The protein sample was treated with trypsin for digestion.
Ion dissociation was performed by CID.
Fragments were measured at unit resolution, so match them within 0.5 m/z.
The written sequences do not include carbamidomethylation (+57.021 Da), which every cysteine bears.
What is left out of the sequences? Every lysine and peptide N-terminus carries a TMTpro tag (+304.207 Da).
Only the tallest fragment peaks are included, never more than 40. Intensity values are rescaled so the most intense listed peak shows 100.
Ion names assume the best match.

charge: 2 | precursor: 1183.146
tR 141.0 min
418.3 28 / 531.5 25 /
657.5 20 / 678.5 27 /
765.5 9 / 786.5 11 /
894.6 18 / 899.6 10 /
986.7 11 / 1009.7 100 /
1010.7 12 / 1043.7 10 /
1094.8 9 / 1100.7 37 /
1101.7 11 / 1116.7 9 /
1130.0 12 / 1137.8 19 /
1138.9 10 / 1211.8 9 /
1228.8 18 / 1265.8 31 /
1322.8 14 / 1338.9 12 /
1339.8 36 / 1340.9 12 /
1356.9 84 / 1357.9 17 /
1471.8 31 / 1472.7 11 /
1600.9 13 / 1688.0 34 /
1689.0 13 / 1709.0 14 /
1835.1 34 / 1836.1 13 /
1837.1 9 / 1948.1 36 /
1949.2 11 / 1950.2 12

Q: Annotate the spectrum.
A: 657.5 y_5 | 786.5 y_6 +E | 899.6 y_7 +L | 986.7 y_8 +S | 1043.7 y_9 +G | 1100.7 y_10 +G | 1228.8 y_11 +Q | 1356.9 y_12 +Q | 1471.8 y_13 +D | 1600.9 y_14 +E | 1688.0 y_15 +S | 1835.1 y_16 +F | 1948.1 y_17 +L | 418.3 b_1 +L | 531.5 b_2 +L | 678.5 b_3 +F | 765.5 b_4 +S | 894.6 b_5 +E | 1009.7 b_6 +D | 1137.8 b_7 +Q | 1265.8 b_8 +Q | 1322.8 b_9 +G | 1709.0 b_13 | 1950.2 b_15 +QL | 1211.8 y_11-NH3 | 1338.9 y_12-H2O | 1339.8 y_12-NH3 | 1010.7 b_6 M+1 | 1101.7 y_10 M+1 | 1138.9 b_7 M+1 | 1340.9 y_12-NH3 M+1 | 1357.9 y_12 M+1 | 1472.7 y_13 M+1 | 1689.0 y_15 M+1 | 1836.1 y_16 M+1 | 1949.2 y_17 M+1

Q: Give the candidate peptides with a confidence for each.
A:
  LLFSEDQQGGSLEQLLQR: high

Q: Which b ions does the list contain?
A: b1, b2, b3, b4, b5, b6, b7, b8, b9, b13 and b15.